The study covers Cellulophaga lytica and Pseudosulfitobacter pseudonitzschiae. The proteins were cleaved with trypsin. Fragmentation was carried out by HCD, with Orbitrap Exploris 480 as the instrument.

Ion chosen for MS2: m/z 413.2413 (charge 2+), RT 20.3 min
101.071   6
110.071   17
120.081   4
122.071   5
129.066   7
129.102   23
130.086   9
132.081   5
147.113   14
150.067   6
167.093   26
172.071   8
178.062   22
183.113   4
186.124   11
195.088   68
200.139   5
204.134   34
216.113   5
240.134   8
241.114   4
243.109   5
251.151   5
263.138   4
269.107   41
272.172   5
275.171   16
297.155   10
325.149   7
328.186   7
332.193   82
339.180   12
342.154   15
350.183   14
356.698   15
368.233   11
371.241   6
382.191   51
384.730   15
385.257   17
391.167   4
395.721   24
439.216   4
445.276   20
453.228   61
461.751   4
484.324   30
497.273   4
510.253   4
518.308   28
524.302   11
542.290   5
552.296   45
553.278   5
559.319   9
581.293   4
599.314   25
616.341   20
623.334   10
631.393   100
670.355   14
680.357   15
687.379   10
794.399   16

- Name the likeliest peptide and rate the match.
    GHFVPRI (0.90)

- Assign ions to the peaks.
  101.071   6 [unknown]
110.071   17 [imm. H]
120.081   4 [imm. F]
122.071   5 [unknown]
129.066   7 [unknown]
129.102   23 [unknown]
130.086   9 [unknown]
132.081   5 [unknown]
147.113   14 [unknown]
150.067   6 [unknown]
167.093   26 [a2]
172.071   8 [unknown]
178.062   22 [unknown]
183.113   4 [unknown]
186.124   11 [unknown]
195.088   68 [b2]
200.139   5 [unknown]
204.134   34 [unknown]
216.113   5 [unknown]
240.134   8 [unknown]
241.114   4 [unknown]
243.109   5 [unknown]
251.151   5 [unknown]
263.138   4 [unknown]
269.107   41 [unknown]
272.172   5 [unknown]
275.171   16 [unknown]
297.155   10 [unknown]
325.149   7 [unknown]
328.186   7 [unknown]
332.193   82 [unknown]
339.180   12 [b6-NH3++]
342.154   15 [b3]
350.183   14 [unknown]
356.698   15 [unknown]
368.233   11 [y3-NH3]
371.241   6 [unknown]
382.191   51 [unknown]
384.730   15 [y6++]
385.257   17 [y3]
391.167   4 [unknown]
395.721   24 [unknown]
439.216   4 [unknown]
445.276   20 [unknown]
453.228   61 [unknown]
461.751   4 [unknown]
484.324   30 [y4]
497.273   4 [unknown]
510.253   4 [unknown]
518.308   28 [unknown]
524.302   11 [unknown]
542.290   5 [unknown]
552.296   45 [unknown]
553.278   5 [unknown]
559.319   9 [unknown]
581.293   4 [unknown]
599.314   25 [unknown]
616.341   20 [unknown]
623.334   10 [unknown]
631.393   100 [y5]
670.355   14 [unknown]
680.357   15 [unknown]
687.379   10 [unknown]
794.399   16 [unknown]

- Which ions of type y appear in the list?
  y3, y4, y5 and y6.